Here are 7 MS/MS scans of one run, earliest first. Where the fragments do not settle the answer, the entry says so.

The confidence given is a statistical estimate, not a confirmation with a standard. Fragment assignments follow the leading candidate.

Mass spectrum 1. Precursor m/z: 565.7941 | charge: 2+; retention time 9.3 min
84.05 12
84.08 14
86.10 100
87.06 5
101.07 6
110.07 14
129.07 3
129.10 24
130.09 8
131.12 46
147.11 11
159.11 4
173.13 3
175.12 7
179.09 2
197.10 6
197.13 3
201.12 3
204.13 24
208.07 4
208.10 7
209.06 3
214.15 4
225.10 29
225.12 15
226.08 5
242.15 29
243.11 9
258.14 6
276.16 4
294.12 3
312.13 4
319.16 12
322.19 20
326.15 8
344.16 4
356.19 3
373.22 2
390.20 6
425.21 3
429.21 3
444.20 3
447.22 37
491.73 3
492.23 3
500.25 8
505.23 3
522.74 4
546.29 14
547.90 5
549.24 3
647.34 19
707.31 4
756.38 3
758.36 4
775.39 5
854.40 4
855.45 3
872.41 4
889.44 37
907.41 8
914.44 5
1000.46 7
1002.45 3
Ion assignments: 86.10 Imm-L/I, 447.22 y5, 889.44 y9, 242.15 b2, 204.13 y2, 129.10 y1-H2O, 647.34 y7, 225.12 b2-NH3, 84.08 Imm-K-NH3, 546.29 y6, 319.16 y3, 84.05 Imm-Q-NH3, 147.11 y1, 243.11 QN internal, 500.25 y10-H2O^2+, 326.15 NQT-H2O internal, 130.09 y1-NH3, 1000.46 y10-NH3, 101.07 Imm-Q, 390.20 y4, 258.14 TVG internal, 775.39 y8, 87.06 Imm-N, 872.41 y9-NH3, 758.36 y8-NH3, 214.15 a2, 344.16 NQT internal, 201.12 TV internal, 173.13 TV-CO internal, 356.19 b3, 129.07 GA internal, 429.21 y5-H2O
Peptide call: LQNQTVGADGK
How sure: 99%
Explained intensity: 67%
Further peaks fit a co-eluting peptide: SHSIAMNDEK [z=2] - 225.10 b2, 276.16 y2, 312.13 b3, 425.21 b4, 505.23 y4, 707.31 y6

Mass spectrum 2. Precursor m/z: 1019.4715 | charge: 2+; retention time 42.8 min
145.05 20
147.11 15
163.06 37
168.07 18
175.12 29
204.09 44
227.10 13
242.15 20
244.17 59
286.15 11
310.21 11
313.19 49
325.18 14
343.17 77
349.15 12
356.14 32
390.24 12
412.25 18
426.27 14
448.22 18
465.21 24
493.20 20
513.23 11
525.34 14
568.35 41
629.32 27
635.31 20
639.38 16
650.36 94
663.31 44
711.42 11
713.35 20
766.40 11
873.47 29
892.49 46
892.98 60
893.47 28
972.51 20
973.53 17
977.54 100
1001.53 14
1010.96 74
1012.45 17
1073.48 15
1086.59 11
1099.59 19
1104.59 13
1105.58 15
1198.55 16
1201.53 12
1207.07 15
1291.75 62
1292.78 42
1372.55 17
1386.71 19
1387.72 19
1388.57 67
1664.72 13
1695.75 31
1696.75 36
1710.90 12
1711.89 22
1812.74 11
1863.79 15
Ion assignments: 650.36 y5, 343.17 b3, 1010.96 precursor-NH3^2+, 1388.57 b12, 313.19 LAQ internal, 1696.75 y14 isotope, 1695.75 y14, 175.12 y1, 713.35 b6, 1073.48 b9, 1863.79 b16, 1664.72 b14, 286.15 y2-NH3, 766.40 b7-H2O
Peptide call: RADQIEAC[Carbamidomethyl]EAEDYLAQR
How sure: 90%
Explained intensity: 31%

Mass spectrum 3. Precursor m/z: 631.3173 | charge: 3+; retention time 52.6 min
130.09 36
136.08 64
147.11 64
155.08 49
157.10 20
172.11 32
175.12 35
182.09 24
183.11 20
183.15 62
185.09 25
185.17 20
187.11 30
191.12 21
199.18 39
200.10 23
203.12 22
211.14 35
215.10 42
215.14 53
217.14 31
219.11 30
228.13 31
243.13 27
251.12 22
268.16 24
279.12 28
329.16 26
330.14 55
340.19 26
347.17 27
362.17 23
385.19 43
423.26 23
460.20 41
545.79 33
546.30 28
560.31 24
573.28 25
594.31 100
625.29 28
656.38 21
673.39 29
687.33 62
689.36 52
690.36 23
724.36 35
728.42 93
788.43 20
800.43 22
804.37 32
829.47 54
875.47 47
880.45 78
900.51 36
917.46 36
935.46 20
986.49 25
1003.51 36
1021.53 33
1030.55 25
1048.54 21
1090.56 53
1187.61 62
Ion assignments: 594.31 y10^2+, 136.08 Imm-Y, 147.11 y1, 687.33 b6-H2O, 1187.61 y10, 330.14 b3-NH3, 1090.56 y9, 689.36 y5, 875.47 y7, 460.20 b4-H2O, 130.09 y1-NH3, 1003.51 y8, 545.79 y9^2+, 172.11 a2, 347.17 b3, 329.16 b3-H2O, 573.28 b5-H2O, 986.49 y8-NH3, 182.09 b2-H2O, 200.10 b2, 423.26 y3, 788.43 y6
Peptide call: QAFMLNPSQSVHEYLK
How sure: 99%
Explained intensity: 40%

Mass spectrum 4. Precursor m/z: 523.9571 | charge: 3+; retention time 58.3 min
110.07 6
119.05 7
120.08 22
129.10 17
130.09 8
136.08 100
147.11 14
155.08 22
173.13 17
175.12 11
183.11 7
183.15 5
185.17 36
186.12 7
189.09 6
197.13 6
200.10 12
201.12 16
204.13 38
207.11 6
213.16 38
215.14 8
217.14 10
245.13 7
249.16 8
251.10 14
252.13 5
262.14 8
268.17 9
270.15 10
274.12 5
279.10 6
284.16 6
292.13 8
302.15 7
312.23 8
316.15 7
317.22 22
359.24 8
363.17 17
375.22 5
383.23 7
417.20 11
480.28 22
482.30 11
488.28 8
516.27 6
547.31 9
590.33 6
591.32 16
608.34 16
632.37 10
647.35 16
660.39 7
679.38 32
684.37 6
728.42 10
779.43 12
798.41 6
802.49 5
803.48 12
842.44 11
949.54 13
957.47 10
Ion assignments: 136.08 Imm-Y, 204.13 y2, 213.16 b2, 185.17 a2, 679.38 y6, 317.22 y3, 480.28 y4, 363.17 YAQ internal, 129.10 y1-H2O, 173.13 VT-CO internal, 608.34 y5, 201.12 VT internal, 591.32 y5-NH3, 251.10 DY-CO internal, 147.11 y1, 200.10 AQ internal, 417.20 TSLD internal, 482.30 b5-H2O, 842.44 y7, 728.42 b7, 957.47 y8, 130.09 y1-NH3, 292.13 QY internal, 312.23 b3, 316.15 SLD internal, 183.11 VT-H2O internal, 186.12 y2-H2O, 189.09 TS internal, 279.10 DY internal
Peptide call: IVVTSLDYAQYIGK
How sure: 99%
Explained intensity: 64%
Further peaks fit a co-eluting peptide: RIEGLDNLITEVAK [z=3] - 547.31 y5, 660.39 y6, 684.37 b6, 798.41 b7

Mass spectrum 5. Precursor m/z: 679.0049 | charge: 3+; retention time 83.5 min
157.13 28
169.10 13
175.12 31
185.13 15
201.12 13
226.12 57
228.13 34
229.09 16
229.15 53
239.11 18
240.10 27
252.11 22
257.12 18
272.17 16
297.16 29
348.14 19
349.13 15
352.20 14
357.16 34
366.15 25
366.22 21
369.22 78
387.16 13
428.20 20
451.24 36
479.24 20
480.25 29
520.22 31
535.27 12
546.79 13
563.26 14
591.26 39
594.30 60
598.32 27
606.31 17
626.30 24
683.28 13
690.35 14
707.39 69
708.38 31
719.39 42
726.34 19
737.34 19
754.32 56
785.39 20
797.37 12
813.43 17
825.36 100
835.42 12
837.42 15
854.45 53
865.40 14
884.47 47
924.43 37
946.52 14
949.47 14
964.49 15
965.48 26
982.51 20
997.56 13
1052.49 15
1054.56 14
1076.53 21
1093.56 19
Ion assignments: 825.36 b7, 707.39 y6, 594.30 y5, 226.12 PQ internal, 754.32 b6, 854.45 y7, 229.15 y2, 591.26 b5, 924.43 b8, 357.16 PQM internal, 228.13 VQ internal, 520.22 PQMY internal, 297.16 b3, 480.25 y4, 965.48 y8-NH3, 366.15 NNH internal, 252.11 NH internal, 366.22 y3, 982.51 y8, 479.24 LNNH internal, 428.20 b4, 257.12 QQ internal, 229.09 NN internal, 1052.49 b9, 837.42 y7-NH3, 563.26 a5, 690.35 y6-NH3, 683.28 PQMYY internal, 169.10 b2, 797.37 a7
Peptide call: APQMYYAVQQFLNNHPL via the M+1 peak
How sure: 90%
Explained intensity: 56%

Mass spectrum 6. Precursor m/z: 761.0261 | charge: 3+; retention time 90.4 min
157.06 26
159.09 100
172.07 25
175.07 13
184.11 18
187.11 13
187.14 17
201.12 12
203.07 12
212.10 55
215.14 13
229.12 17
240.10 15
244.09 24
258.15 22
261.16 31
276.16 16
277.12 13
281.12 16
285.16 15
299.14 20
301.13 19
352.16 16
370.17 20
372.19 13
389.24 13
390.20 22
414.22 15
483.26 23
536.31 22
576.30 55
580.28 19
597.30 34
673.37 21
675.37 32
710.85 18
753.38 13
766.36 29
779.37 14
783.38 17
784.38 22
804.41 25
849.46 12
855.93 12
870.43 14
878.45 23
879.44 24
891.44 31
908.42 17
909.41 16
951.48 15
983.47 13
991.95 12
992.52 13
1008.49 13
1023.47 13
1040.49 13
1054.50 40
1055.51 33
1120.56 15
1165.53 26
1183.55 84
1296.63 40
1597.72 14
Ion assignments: 159.09 Imm-W, 1183.55 y9, 1296.63 y10, 1054.50 y8, 597.30 PNSAIN internal, 891.44 y7, 1165.53 y9-H2O, 483.26 PNSAI internal, 536.31 y4, 258.15 y2-H2O, 673.37 y5, 299.14 PNS internal, 370.17 PNSA internal, 276.16 y2, 281.12 PNS-H2O internal, 414.22 INW internal, 389.24 y3, 372.19 y6-NH3^2+, 175.07 a2, 203.07 b2
Peptide call: SDPNSAINWIEYMSHFIEK
How sure: 98%
Explained intensity: 40%

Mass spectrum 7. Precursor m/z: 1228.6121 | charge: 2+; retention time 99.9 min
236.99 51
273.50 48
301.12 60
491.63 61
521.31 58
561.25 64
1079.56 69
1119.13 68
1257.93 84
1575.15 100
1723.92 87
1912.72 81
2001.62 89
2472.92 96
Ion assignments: 1079.56 y9, 301.12 b3, 521.31 y4
Peptide call: ANDYVAVSEVIESMADLQQFVK
How sure: 60%

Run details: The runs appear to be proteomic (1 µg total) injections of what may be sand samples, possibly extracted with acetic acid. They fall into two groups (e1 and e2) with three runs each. The peptides result from digestion with trypsin. The fragments were produced by HCD.